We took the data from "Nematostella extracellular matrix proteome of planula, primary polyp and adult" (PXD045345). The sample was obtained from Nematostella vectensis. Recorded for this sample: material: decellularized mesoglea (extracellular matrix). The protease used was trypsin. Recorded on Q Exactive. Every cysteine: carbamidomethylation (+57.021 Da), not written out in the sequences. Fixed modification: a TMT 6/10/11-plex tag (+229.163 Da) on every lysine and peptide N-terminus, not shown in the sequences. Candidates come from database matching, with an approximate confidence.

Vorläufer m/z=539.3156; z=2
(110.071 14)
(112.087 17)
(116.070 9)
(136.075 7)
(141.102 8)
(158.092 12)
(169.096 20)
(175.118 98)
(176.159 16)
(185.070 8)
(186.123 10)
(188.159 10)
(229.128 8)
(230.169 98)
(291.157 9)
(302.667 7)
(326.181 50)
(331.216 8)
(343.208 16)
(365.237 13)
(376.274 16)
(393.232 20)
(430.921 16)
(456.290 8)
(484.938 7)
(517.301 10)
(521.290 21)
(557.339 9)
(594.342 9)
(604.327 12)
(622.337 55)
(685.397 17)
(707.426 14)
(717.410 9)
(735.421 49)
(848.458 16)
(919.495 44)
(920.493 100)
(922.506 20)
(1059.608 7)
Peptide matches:
1. YQTLPAR [99%]
Elemental formula: C46[13C]4H81N12[15N]O13
Calculated monoisotopic mass: 1076.6181 Da
Share of listed intensity explained: 64%
Cleavages seen: 5 of 6
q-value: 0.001
Precursor neutral mass: 1076.617 Da
Peaks accounted for:
175.118	y1
343.208	y3
456.290	y4
557.339	y5
685.397	y6
393.232	b1
521.290	b2
622.337	b3
735.421	b4
158.092	y1-17
229.128	y2-17
326.181	y3-17
604.327	b3-18
717.410	b4-18
365.237	a1
594.342	a3
707.426	a4
141.102	PA-28 internal
169.096	PA internal
112.087	immonium R-17
136.075	immonium Y
230.169	intact tag